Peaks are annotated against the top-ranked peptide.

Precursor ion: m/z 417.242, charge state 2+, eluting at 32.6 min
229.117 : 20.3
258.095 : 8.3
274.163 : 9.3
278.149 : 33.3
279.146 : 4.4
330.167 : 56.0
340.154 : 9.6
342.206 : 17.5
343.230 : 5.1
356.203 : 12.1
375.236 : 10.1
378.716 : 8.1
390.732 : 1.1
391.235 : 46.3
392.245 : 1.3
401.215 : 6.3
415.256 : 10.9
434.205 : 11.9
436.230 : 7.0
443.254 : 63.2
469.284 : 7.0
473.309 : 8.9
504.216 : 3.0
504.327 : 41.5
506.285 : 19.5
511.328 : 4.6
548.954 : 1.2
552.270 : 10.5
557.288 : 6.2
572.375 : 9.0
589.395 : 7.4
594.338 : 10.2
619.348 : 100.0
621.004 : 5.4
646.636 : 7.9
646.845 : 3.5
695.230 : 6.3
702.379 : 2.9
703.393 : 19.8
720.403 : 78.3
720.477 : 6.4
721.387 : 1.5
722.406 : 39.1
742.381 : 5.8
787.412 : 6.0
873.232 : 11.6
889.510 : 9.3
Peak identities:
278.149: y(2)
391.235: y(3)
504.327: y(4)
619.348: y(5)
720.403: y(6)
330.167: b(3)
443.254: b(4)
702.379: y(6)-H2O
415.256: a(4)
229.117: int DL
342.206: int DLL
Candidates:
* LTDLLMK, confident
Formula: C37H68N8O11S
Monoisotopic mass: 832.4728 Da
Backbone bonds with an ion: 5 of 6
Measured neutral mass: 832.469 Da
Order not fixed by the main ion series: M6-K7

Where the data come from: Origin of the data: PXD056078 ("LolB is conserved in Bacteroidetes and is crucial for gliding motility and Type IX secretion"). Organism(s): Flavobacterium johnsoniae. The peptides result from digestion with trypsin. Note that the instrument was timsTOF Pro.